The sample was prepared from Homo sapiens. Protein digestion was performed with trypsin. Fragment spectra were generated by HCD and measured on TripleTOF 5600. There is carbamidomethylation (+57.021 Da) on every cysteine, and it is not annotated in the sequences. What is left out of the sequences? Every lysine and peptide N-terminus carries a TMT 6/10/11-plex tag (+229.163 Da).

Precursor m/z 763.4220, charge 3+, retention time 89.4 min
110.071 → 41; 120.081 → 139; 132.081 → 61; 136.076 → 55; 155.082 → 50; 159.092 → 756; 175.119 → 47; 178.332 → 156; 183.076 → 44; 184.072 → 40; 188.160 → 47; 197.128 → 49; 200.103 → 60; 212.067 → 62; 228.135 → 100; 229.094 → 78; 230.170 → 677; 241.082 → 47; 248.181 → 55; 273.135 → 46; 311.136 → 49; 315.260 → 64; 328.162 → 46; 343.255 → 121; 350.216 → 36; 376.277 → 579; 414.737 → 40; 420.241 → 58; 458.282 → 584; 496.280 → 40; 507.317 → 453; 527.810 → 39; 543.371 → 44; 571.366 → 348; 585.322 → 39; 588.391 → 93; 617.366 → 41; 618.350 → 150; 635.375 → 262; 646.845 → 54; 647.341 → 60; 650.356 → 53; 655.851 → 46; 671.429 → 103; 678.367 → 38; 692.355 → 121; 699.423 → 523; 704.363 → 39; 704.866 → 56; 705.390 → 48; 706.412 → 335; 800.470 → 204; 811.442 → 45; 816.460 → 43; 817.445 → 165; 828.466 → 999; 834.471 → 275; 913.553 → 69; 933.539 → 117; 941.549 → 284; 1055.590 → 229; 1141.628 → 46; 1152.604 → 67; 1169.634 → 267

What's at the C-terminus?
Residue: lysine (K).

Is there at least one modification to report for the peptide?
No.

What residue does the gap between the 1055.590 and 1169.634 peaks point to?
The spacing of 114.044 matches asparagine (N), whose residue mass is 114.043.

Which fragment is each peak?
376.277: y1 +K, 507.317: y2 +M, 635.375: y3 +Q, 706.412: y4 +A, 834.471: y5 +Q, 933.539: y6 +V, 343.255: b1 +L, 458.282: b2 +D, 571.366: b3 +L, 699.423: b4 +Q, 828.466: b5 +E, 941.549: b6 +I, 1055.590: b7 +N, 1169.634: b8 +N, 617.366: y3-H2O, 618.350: y3-NH3, 817.445: y5-NH3, 811.442: b5-NH3, 1152.604: b8-NH3, 315.260: a1, 543.371: a3, 671.429: a4, 800.470: a5, 913.553: a6, 200.103: int QA, 228.135: int IN, 229.094: int NN, 328.162: int QAQ, 159.092: imm W, 230.170: tag ion

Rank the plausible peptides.
LDLQEINNWVQAQMK (confidence 99%)

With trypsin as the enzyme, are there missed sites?
The peptide contains none.

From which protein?
Pigment epithelium-derived factor (SERPINF1, P36955), residues 175 to 189.

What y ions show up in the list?
y1, y2, y3, y4, y5 and y6.